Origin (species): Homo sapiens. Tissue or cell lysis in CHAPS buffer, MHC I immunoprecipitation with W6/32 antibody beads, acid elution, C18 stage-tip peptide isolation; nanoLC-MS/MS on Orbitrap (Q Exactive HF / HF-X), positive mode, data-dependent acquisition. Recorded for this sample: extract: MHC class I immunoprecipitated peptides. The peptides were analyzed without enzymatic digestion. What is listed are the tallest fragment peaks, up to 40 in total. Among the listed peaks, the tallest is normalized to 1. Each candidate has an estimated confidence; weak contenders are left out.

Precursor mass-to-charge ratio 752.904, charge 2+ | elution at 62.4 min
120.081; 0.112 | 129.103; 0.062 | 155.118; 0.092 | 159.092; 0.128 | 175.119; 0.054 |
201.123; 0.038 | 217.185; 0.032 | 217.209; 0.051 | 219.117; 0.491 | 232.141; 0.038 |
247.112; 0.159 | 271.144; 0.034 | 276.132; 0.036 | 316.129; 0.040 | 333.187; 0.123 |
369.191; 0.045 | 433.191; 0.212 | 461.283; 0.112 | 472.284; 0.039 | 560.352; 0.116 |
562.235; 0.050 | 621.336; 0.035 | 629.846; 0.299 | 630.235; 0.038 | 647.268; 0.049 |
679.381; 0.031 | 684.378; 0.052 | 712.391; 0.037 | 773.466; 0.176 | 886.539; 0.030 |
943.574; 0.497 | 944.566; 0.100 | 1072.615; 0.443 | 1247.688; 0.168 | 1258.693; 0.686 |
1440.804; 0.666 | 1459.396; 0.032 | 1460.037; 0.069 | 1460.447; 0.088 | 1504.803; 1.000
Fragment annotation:
159.092: imm(W)
175.119: y1
219.117: a2
232.141: y2
247.112: b2
316.129: internal WE
333.187: y3
369.191: b3-CH4SO
433.191: b3
461.283: y4
472.284: y9^2
560.352: y5
562.235: b4
621.336: y11-NH3^2
629.846: y11^2
679.381: y12^2
773.466: y7
886.539: y8
943.574: y9
1072.615: y10
1258.693: y11
1504.803: precursor
Proposed peptides:
1. M[Oxidation]VWEGLNVVKTGR | 99%
PTMs: oxidation on M1
Matched intensity: 73%
Bond coverage: 11 of 12
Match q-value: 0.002
Precursor neutral mass: 1503.793 Da
Stretches of unproven order: N7-V8